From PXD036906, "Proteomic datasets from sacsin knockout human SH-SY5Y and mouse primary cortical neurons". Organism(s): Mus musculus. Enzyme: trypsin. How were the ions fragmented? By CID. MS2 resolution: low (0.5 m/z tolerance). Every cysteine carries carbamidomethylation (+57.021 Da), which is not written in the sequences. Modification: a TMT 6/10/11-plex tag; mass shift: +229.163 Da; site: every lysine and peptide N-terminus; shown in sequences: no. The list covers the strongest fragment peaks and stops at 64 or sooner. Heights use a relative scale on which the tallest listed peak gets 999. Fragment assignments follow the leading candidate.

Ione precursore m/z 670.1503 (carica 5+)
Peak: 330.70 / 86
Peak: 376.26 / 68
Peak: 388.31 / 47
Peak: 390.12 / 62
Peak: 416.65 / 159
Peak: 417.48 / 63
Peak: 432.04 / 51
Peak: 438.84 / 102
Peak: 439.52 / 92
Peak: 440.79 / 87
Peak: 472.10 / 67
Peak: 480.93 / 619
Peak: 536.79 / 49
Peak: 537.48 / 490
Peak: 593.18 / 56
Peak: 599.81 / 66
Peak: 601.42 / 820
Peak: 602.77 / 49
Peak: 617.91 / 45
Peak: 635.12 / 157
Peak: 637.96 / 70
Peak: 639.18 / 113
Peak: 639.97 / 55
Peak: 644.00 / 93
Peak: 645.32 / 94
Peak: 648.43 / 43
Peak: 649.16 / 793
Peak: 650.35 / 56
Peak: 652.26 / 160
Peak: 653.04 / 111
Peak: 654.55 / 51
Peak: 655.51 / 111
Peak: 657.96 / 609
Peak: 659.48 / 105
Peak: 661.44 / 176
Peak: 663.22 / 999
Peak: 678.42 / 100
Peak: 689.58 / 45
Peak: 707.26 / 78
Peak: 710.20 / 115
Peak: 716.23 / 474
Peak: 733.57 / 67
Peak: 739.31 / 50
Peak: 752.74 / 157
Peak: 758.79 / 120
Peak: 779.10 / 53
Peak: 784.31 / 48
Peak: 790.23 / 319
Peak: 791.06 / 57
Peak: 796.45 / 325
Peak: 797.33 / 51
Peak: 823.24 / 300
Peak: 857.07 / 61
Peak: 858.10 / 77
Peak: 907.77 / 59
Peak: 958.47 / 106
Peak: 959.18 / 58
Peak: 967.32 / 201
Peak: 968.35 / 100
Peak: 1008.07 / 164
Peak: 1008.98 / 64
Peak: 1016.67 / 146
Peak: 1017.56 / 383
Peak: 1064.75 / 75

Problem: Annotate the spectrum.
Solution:
* 330.70 = y3++
* 376.26 = y1
* 388.31 = y4++
* 416.65 = y5++
* 440.79 = b6++
* 480.93 = y6++
* 537.48 = y7++
* 601.42 = y8++
* 657.96 = y9++ or y15-H2O+++
* 752.74 = y17+++
* 790.23 = y18+++
* 823.24 = y19+++
* 958.47 = b15-H2O++
* 967.32 = b15++ or y23+++
* 1008.07 = b16-H2O++

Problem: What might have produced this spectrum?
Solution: FACNGTVIEHPEYGEVIQLQGDQRK
Assignment confidence: very high, 98%

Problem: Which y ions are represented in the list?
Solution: y1, y3, y4, y5, y6, y7, y8, y17, y18 and y19.